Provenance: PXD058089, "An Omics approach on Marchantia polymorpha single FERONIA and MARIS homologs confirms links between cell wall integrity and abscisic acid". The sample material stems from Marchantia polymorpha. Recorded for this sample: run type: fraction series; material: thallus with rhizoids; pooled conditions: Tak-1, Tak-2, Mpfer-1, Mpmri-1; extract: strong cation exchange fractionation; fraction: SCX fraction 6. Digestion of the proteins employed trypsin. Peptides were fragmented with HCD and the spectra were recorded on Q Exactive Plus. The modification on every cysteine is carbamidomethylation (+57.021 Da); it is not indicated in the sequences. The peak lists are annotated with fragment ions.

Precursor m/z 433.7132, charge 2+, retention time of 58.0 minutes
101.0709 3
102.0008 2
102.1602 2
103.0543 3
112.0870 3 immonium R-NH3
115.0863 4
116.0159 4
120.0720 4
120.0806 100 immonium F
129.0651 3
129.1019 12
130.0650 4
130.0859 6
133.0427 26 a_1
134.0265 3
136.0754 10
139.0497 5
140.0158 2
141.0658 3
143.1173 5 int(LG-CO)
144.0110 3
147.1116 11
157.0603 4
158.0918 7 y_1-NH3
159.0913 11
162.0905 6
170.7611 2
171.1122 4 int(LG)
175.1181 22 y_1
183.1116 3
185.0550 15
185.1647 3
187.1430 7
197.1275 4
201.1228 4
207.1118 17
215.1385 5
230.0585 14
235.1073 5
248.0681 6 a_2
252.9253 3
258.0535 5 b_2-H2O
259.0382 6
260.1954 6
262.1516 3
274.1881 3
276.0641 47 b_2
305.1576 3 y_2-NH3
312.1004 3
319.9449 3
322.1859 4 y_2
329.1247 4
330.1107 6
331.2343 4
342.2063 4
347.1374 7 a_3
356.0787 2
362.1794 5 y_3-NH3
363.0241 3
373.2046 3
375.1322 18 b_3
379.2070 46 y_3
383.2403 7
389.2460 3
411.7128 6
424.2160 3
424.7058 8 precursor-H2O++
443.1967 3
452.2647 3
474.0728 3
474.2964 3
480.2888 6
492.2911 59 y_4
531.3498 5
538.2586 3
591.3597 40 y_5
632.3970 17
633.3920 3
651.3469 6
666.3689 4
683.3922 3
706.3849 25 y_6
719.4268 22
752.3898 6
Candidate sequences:
#1 CDVLGFR (99%)
Modified residues: only the fixed ones
Matched intensity: 56%
Bonds covered: 6 of 6
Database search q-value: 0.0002
Observed mass: 865.412 Da
Stretches of unproven order: none